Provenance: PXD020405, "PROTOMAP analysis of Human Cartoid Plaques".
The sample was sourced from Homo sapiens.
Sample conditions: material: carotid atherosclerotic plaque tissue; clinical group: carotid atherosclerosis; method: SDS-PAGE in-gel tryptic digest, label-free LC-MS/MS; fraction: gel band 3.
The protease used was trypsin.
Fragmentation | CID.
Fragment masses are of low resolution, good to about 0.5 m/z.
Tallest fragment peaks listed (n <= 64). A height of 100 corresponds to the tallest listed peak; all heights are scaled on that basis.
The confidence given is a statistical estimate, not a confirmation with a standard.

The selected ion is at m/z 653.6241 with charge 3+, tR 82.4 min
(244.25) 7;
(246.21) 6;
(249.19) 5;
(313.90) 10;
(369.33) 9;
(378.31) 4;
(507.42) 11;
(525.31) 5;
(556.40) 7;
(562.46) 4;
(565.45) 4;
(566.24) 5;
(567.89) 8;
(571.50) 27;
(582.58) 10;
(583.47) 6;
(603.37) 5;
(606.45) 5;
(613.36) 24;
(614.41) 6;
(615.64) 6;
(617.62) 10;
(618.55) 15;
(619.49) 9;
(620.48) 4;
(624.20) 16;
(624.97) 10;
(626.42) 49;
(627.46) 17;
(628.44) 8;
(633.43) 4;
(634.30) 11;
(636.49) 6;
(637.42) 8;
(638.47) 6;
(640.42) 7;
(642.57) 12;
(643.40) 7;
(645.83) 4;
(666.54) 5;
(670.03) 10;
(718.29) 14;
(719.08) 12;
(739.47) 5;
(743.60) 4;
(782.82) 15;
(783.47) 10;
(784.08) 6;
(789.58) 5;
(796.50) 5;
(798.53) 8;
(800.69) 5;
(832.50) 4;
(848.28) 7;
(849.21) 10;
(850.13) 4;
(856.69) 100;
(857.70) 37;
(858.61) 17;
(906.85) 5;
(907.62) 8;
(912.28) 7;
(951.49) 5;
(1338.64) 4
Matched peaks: 246.21: y2 +AR, 603.37: y5 +NQD, 582.58: y9++, 617.62: y10++ +A, 718.29: y12++ +EA, 782.82: y13++ +E, 249.19: b2 +FT, 525.31: b4 +FE, 796.50: b7 +EAA, 378.31: b3-H2O, 1338.64: b11-H2O, 670.03: b11-H2O++, 626.42: a5
What it could be:
1. FTFEEAAKE[+14.0157]C[+57.0215]ENQDAR	0.50
2. FTFEEAAKEC[+57.0215]E[+14.0157]NQDAR	0.20
3. FTFEEAAK[+14.0157]EC[+57.0215]ENQDAR	0.10
Same sequence; the site is what is uncertain.
Protein: Versican core protein (VCAN, P13611)